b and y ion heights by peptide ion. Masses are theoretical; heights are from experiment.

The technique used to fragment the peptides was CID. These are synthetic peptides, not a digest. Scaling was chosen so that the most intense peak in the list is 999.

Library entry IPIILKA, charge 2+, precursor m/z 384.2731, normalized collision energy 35
211.144 100 b2+
218.150 10 y2+
279.205 40 y5++
324.228 40 b3+
327.731 999 y6++
331.234 40 y3+
339.749 40 b6++
437.312 30 b4+
444.318 90 y4+
550.396 40 b5+
557.402 230 y5+
654.455 210 y6+
678.491 20 b6+

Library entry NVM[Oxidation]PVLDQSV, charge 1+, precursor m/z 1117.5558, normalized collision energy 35
361.154 80 b3+
448.204 10 y4+
557.275 150 b5+
561.288 50 y5+
660.356 10 y6+
670.359 210 b6+
757.409 999 y7+
785.386 140 b7+
904.444 350 y8+
913.445 350 b8+
1000.477 370 b9+
1003.513 20 y9+

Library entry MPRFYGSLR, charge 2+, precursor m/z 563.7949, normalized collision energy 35
175.119 258 y1+
288.203 64 y2+
385.202 129 b3+
432.257 193 y4+
449.748 999 y7++
476.739 32 b8++
498.275 226 y8++
532.270 97 b4+
595.320 193 y5+
695.333 97 b5+
742.388 516 y6+
752.355 97 b6+
839.387 226 b7+
952.471 354 b8+

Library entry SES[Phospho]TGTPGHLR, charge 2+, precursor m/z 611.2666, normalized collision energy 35
175.119 10 y1+
217.082 90 b2+
288.203 70 y2+
290.172 10 y5++
340.696 40 y6++
369.206 30 y7++
384.080 40 b3+
419.730 90 y8++
425.262 30 y3+
482.283 50 y4+
485.128 20 b4+
503.229 360 y9++
524.211 20 b10++
542.149 40 b5+
567.751 10 y10++
579.336 999 y5+
643.197 30 b6+
680.384 100 y6+
737.405 160 y7+
838.453 240 y8+
934.330 20 b9+
1005.451 30 y9+
1047.414 40 b10+

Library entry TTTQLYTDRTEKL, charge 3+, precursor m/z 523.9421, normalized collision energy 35
203.103 50 b2+
323.698 20 y5++
432.209 40 b4+
490.287 10 y4+
569.809 70 y9++
633.838 100 y10++
646.388 10 y5+
684.362 999 y11++
734.886 50 y12++

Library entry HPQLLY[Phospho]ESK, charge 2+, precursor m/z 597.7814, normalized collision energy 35
234.145 30 y2+
235.119 70 b2+
363.187 20 y3+
529.252 180 y8++
589.346 999 b5+
832.385 40 y6+
960.444 30 y7+
961.418 40 b7+
1048.450 10 b8+
1057.497 30 y8+

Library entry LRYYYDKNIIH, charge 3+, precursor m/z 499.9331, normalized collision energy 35
156.077 999 y1+
217.132 11 b3++
269.161 329 y2+
270.192 220 b2+
298.663 66 b4++
312.695 494 y5++
370.208 154 y6++
380.195 55 b5++
382.245 220 y3+
433.256 176 b3+
437.708 121 b6++
451.740 132 y7++
533.272 77 y8++
558.777 406 b8++
596.319 801 b4+
614.803 66 y9++
615.319 955 b9++
624.383 241 y5+
671.861 999 b10++
692.854 44 y10++
739.410 230 y6+
759.382 571 b5+
874.409 867 b6+
902.473 33 y7+
1002.504 187 b7+
1116.547 44 b8+

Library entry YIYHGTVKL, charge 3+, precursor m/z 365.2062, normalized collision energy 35
132.102 70 y1+
260.197 20 y2+
277.155 170 b2+
289.142 40 b4++
317.653 20 b5++
327.700 90 y6++
359.265 340 y3+
409.232 999 y7++
460.313 10 y4+
465.774 290 y8++
481.758 90 b8++
517.334 60 y5+